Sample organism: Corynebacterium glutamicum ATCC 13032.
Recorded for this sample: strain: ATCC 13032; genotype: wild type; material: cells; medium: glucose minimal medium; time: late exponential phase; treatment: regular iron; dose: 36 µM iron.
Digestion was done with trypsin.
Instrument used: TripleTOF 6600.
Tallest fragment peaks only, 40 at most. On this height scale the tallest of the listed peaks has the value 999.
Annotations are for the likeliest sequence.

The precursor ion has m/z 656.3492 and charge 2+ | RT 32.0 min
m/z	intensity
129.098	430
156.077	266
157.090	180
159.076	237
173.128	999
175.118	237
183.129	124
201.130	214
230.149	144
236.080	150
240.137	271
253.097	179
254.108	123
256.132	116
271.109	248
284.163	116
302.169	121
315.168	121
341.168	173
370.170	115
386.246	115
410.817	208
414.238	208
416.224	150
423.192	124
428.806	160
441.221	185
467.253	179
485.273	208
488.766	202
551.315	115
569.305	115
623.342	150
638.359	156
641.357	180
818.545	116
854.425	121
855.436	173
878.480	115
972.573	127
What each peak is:
y1: 156.077
a2: 173.128
y2-H2O: 253.097
b3-H2O: 284.163
b3: 302.169
internal-TGVG: 315.168
y6-NH3 2+: 341.168
y3: 370.170
y4-H2O: 423.192
y5: 569.305
y8: 854.425
Proposed sequence: SLTGVGVEKAVDH
Reliability: 90%
Competing matches: n/a
Theoretical neutral mass: 1310.6830 Da | Error: +0.6 ppm | Intensity explained: 32% | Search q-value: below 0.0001 | From protein: Monocarboxylic acid transporter (mctC, Q8NS49) | Protein's organism: Corynebacterium glutamicum | Observed mass: 1310.684 Da